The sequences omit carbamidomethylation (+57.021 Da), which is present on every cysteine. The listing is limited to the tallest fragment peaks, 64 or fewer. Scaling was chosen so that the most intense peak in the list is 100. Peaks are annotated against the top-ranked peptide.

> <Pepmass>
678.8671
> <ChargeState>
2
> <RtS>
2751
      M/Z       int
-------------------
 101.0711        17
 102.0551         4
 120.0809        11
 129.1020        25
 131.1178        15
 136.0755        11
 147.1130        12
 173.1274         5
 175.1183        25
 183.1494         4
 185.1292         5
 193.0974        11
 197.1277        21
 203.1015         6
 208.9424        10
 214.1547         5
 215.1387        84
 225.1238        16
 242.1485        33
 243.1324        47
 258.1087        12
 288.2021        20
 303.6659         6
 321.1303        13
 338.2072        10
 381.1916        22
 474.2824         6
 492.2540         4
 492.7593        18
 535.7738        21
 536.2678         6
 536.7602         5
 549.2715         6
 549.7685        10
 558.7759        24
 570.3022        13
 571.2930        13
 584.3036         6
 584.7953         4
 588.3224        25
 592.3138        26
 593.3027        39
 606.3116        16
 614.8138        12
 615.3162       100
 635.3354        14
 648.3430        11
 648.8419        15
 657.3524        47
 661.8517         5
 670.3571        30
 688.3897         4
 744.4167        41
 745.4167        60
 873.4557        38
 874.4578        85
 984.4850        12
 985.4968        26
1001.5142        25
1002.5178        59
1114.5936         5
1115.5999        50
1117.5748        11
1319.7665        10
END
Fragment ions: [(175.1183, "y1"), (288.2021, "y2"), (474.2824, "y3"), (588.3224, "y4"), (744.4167, "y6"), (873.4557, "y7"), (1001.5142, "y8"), (1114.5936, "y9"), (243.1324, "b2"), (571.2930, "y4-NH3"), (984.4850, "y8-NH3"), (492.2540, "y8-H2O^2+"), (225.1238, "b2-H2O"), (338.2072, "b3-H2O"), (102.0551, "a1"), (215.1387, "a2"), (670.3571, "precursor-NH3^2+"), (101.0711, "imm(Q)")]
Candidate sequences:
1. EILQEGVNWLR, 99%
Calculated monoisotopic mass: 1355.7197 Da | Precursor error: -0.1 ppm | Stretches of unproven order: E1-I2, G6-V7

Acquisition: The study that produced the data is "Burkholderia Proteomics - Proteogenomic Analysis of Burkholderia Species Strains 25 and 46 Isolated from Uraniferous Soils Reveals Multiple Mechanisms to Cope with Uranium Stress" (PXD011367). This one is from Burkholderia sp. H5.7(2011). Sample details: strain: SRS-46; genome: SAMN08567954; material: cells; treatment: untreated (no uranium); dose: 0 µM uranium; time: 1 day; medium: 4 M medium with 0.04% yeast extract. For digestion, trypsin was used. Spectra from Q Exactive.